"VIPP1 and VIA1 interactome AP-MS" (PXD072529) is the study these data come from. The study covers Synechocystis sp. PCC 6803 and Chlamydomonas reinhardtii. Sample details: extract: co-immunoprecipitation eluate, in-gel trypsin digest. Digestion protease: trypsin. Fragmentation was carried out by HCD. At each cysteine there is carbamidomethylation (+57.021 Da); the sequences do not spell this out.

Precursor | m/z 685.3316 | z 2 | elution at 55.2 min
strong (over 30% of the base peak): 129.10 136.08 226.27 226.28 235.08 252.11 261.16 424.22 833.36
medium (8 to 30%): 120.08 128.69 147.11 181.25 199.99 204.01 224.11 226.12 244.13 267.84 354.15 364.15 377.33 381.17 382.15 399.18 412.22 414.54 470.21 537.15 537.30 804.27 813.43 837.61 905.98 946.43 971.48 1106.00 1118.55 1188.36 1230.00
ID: NHFASEFIYNK (prob. 99%)
Molecular formula: C64H88N16O18
Calculated monoisotopic mass: 1368.6463 Da
Precursor mass error: +1.7 ppm
Bonds covered: 7 of 10
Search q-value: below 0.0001
Fragment assignments: 120.08 [imm. F]; 129.10 [y1-H2O]; 136.08 [imm. Y]; 147.11 [y1]; 224.11 [a2]; 235.08 [b2-NH3]; 244.13 [y2-NH3]; 252.11 [b2]; 261.16 [y2]; 364.15 [int SEF]; 381.17 [b3-H2O]; 382.15 [b3-NH3]; 399.18 [b3]; 424.22 [y3]; 470.21 [b4]; 537.30 [y4]; 833.36 [b7]; 946.43 [b8]; 971.48 [y8]; 1118.55 [y9]